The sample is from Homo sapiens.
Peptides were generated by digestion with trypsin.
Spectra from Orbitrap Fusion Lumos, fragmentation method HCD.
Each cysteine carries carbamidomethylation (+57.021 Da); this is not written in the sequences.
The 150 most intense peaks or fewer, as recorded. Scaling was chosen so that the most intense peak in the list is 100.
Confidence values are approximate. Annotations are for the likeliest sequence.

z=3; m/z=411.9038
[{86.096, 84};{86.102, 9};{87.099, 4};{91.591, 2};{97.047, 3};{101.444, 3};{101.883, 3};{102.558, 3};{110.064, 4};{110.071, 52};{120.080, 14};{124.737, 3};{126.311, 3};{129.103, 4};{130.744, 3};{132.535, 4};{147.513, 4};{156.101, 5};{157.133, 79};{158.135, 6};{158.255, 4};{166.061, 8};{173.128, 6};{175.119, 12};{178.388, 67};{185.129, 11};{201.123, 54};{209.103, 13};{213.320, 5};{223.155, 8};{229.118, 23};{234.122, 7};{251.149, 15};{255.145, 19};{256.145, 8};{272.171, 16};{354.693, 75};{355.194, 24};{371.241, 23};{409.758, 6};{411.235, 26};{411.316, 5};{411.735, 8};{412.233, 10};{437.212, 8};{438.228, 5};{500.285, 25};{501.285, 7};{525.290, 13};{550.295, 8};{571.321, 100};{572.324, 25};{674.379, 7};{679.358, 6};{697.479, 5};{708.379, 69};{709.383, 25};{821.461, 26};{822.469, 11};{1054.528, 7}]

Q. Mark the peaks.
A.
175.119 → y1 +R
272.171 → y2 +P
371.241 → y3 +V
500.285 → y4 +E
571.321 → y5 +A
708.379 → y6 +H
354.693 → y6(2+)
821.461 → y7 +L
525.290 → y9(2+) +DI
185.129 → b2 +AL
255.145 → y2-NH3
157.133 → a2
201.123 → internal-LD-CO
209.103 → internal-HA
223.155 → internal-LH-CO
229.118 → internal-LD
251.149 → internal-LH
437.212 → internal-HAEV
86.096 → Imm-L/I
110.071 → Imm-H
87.099 → Imm-L/I iso1
158.135 → a2 iso1
355.194 → y6(2+) iso1
501.285 → y4 iso1
572.324 → y5 iso1
709.383 → y6 iso1
822.469 → y7 iso1

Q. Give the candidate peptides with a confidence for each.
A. ALDILHAEVPR
Reliability: near certain, 99%
Other contenders: -